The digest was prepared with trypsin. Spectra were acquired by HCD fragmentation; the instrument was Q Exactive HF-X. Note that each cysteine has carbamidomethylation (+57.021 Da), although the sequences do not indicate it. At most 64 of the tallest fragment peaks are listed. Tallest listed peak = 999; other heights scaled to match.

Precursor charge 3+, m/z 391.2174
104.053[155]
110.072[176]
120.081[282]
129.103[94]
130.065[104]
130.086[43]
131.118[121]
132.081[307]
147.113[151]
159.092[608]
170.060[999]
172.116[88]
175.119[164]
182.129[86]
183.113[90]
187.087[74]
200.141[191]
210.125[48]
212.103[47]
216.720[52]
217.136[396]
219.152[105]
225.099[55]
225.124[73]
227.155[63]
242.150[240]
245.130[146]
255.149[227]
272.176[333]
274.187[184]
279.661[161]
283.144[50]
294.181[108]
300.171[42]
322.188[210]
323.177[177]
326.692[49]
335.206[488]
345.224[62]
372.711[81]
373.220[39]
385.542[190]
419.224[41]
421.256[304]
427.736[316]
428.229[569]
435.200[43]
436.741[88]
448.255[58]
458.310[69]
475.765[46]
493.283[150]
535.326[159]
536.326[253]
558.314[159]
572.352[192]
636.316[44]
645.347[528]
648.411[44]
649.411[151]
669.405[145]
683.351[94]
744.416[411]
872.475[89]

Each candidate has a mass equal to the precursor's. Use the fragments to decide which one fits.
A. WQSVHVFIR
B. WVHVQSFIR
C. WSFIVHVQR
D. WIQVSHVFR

The answer is WIQVSHVFR, option D.

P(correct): 99%
Peak labels: imm(H) at 110.072, imm(F) at 120.081, imm(W) at 159.092, y1 at 175.119, int(SH) at 225.099, int(IQ) at 242.150, a2 at 272.176, y4++ at 279.661, b2 at 300.171, y2 at 322.188, y5++ at 323.177, y6++ at 372.711, parent-NH3+++ at 385.542, y3 at 421.256, y7-H2O++ at 427.736, b3 at 428.229, y7++ at 436.741, y8++ at 493.283, y4 at 558.314, y5 at 645.347, y6 at 744.416, y7 at 872.475
Probably mixed in: LPNLLGR/2 at m/z 391.75, with y3 at 345.224, y4 at 458.310, y5 at 572.352, y6 at 669.405